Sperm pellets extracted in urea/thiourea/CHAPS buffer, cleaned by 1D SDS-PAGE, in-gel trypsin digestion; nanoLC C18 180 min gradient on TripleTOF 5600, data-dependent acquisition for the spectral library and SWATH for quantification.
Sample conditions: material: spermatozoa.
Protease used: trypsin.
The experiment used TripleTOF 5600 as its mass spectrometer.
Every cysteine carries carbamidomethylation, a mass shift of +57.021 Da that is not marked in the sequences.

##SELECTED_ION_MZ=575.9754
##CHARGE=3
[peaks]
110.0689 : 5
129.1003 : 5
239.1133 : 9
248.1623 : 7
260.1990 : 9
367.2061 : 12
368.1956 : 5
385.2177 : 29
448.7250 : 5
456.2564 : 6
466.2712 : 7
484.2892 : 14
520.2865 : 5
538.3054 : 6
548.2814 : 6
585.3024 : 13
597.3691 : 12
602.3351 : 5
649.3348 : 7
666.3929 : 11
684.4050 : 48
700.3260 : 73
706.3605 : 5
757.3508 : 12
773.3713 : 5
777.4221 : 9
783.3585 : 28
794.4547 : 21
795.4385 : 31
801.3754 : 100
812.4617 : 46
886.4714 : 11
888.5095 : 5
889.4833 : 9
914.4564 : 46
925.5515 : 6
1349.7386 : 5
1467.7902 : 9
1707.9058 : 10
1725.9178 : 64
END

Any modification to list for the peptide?
Negative.

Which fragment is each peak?
248.1623 y2+
484.2892 y4+
597.3691 y5+
684.4050 y6+
812.4617 y7+
925.5515 y8+
385.2177 b3+
456.2564 b4+
585.3024 b5+
700.3260 b6+
801.3754 b7+
914.4564 b8+
466.2712 y4-H2O+
666.3929 y6-H2O+
794.4547 y7-H2O+
795.4385 y7-NH3+
367.2061 b3-H2O+
368.1956 b3-NH3+
783.3585 b7-H2O+
448.7250 b8-H2O++
1725.9178 parent+
239.1133 internal-HT
110.0689 Imm-H

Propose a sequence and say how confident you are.
LRDAEDTLQSLVHTK - 0.99